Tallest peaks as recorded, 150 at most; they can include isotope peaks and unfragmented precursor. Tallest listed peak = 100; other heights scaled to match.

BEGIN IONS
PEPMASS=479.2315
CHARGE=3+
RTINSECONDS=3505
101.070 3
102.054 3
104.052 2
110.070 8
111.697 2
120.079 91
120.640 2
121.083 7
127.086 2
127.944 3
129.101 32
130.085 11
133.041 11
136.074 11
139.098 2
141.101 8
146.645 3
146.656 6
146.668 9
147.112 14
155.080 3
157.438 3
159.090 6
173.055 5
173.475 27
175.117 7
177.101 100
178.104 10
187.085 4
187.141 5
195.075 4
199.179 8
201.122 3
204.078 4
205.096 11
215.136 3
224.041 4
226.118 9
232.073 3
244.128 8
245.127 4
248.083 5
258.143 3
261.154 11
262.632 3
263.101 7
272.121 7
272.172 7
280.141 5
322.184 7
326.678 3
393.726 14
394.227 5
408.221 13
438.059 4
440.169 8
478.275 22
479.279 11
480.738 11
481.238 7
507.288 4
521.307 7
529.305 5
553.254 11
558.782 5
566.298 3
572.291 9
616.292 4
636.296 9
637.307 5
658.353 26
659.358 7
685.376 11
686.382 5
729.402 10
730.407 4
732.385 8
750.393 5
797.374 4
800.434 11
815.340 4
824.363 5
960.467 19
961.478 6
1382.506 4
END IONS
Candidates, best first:
1. GFDGVC[+57.0215]AAHIFNK 0.99
Modifications: carbamidomethylation on C6 | Elemental formula: C64H94N18O18S | Error: +0.9 ppm | Bonds covered: 10 of 12 | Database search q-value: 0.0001 | Residues whose order the peaks leave open: G1-F2, G4-V5
Peak identities:
y1+: 147.112
y2+: 261.154
y3+: 408.221
y4+: 521.307
y5+: 658.353
y6+: 729.402
y7+: 800.434
y8+: 960.467
y10++: 558.782
y11++: 616.292
b2+: 205.096
y1-H2O+: 129.101
y1-NH3+: 130.085
y2-NH3+: 244.128
b2-H2O+: 187.085
a2+: 177.101
int DG: 173.055
int C[+57.0215]A-CO: 204.078
int C[+57.0215]A: 232.073
int FD: 263.101
int DGV: 272.121
int AAH: 280.141
int AHI: 322.184
int C[+57.0215]AAH: 440.169
Imm-H: 110.070
Imm-F: 120.079
Imm-C(cam): 133.041
Imm-F isotope: 121.083
a2+ isotope: 178.104
y5+ isotope: 659.358
y6+ isotope: 730.407
y8+ isotope: 961.478

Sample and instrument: Organism(s): Labeo rohita. Sample details: material: intestine tissue; treatment: vehicle (PBS injection); time: 48 hours post infection. Protease used: trypsin. Acquisition: HCD on Orbitrap Fusion.